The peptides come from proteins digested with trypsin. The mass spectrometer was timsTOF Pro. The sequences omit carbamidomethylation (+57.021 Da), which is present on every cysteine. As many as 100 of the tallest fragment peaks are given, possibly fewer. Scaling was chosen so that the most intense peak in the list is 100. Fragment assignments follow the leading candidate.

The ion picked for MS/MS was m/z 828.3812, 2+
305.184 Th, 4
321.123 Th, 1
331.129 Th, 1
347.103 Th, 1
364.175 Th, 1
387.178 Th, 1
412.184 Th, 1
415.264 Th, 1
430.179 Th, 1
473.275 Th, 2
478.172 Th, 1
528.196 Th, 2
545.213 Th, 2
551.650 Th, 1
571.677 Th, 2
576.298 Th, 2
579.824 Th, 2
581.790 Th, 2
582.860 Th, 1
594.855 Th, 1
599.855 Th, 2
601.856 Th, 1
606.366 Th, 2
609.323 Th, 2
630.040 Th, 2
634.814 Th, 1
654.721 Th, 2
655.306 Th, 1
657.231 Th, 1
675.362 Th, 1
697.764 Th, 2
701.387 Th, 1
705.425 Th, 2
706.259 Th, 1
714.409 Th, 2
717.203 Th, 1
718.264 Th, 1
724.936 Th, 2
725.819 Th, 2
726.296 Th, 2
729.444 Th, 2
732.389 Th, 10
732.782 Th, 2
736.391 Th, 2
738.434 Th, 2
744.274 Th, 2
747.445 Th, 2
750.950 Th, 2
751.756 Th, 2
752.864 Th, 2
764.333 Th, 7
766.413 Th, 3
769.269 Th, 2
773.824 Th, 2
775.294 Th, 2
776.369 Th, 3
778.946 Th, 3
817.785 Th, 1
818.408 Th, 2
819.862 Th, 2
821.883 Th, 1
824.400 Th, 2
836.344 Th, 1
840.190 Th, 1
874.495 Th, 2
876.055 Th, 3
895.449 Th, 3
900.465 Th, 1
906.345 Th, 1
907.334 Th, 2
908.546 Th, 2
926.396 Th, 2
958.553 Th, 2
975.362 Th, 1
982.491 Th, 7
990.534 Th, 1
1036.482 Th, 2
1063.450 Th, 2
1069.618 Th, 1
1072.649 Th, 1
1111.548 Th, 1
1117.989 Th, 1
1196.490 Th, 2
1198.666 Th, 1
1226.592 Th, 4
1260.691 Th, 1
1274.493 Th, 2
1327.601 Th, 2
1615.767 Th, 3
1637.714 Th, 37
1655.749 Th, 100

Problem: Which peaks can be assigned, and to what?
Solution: y3 = 305.184, y6 = 576.298, y7 = 675.362, y8 = 732.389, y9 = 895.449, y10 = 982.491, y11 = 1111.548, y13 = 1327.601, y15(2+) = 764.333, b5 = 545.213, y13-18(2+) = 655.306, b4-18 = 412.184, b5-17 = 528.196, b6-17 = 657.231, b7-17 = 744.274, b8-18 = 906.345, b8-17 = 907.334, precursor-17(2+) = 819.862, precursor = 1655.749

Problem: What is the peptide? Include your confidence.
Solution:
1) QAETDESYGVDGVTGK, 99%

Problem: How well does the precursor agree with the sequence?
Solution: We calculate m/z 828.3734, so the error is +9.4 ppm.